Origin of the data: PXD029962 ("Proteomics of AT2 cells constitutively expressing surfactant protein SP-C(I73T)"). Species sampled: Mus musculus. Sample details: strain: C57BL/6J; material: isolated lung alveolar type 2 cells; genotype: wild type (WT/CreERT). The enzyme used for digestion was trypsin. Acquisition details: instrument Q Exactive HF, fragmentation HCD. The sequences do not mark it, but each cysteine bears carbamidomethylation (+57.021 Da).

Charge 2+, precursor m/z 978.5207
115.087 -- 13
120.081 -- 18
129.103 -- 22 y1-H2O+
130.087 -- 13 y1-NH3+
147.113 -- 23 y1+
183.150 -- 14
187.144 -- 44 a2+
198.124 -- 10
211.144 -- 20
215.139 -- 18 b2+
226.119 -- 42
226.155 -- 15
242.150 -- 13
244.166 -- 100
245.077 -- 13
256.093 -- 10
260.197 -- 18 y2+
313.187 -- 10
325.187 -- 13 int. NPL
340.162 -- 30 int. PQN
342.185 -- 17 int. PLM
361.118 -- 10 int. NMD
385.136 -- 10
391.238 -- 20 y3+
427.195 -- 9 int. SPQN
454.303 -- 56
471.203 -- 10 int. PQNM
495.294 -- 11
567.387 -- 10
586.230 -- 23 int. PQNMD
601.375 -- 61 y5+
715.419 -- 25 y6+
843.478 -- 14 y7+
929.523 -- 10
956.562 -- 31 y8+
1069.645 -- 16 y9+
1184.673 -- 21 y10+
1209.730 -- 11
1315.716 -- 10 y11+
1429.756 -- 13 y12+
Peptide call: TISPQNMDILQNPLMIK 99%
PTMs: none; Theoretical neutral mass: 1955.0220 Da; Explained intensity: 55%; Species: Mus musculus; Measured neutral mass: 1955.027 Da